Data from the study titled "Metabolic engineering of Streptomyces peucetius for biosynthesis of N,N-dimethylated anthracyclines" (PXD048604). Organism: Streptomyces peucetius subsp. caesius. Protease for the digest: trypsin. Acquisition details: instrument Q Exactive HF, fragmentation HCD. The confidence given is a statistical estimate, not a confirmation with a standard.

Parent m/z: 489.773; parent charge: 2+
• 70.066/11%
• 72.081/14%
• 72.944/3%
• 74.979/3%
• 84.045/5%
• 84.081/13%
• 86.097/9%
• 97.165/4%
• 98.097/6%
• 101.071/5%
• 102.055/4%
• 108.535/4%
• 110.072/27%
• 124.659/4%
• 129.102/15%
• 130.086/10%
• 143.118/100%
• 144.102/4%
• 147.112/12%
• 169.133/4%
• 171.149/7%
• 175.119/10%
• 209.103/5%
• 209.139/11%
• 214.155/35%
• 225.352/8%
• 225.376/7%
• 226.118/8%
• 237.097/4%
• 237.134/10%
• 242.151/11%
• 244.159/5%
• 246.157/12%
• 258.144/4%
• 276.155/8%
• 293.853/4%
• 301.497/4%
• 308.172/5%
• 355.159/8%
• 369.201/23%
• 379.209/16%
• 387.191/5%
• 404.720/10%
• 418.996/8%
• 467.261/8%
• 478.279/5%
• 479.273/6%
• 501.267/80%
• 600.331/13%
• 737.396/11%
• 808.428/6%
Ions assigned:
- 143.118: a1+
- 501.267: y4+
- 214.155: a2+
- 110.072: imm H
- 369.201: y6++
- 379.209: b3+
- 129.102: y1-H2O+
- 72.081: imm V
- 600.331: y5+
- 84.081: imm K-NH3
- 147.112: y1+
- 242.151: b2+
- 209.139: internal HV-CO
- 737.396: y6+
- 70.066: imm P
- 404.720: y7++
- 130.086: y1-NH3+
- 237.134: internal HV
- 86.097: imm L/I
- 226.118: internal PQ
- 355.159: internal PQE
- 276.155: y2+
- 808.428: y7+
- 101.071: imm Q
- 84.045: imm E-H2O
- 478.279: b4+
- 308.172: internal AHV
- 387.191: y3-NH3+
- 209.103: internal AH
- 258.144: y2-H2O+
- 102.055: imm E
Top candidate: [Carbamidomethyl]-LAHVPQEK
Assignment confidence: 85%
Not ruled out: another sequence or form (confidence 15%)
Modifications: carbamidomethylation on the N-terminus
Formula: C43H71N13O13
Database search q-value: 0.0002
From protein: Transcriptional regulator BldD (bldD, A0ABY6I274)
Protein's organism: Streptomyces peucetius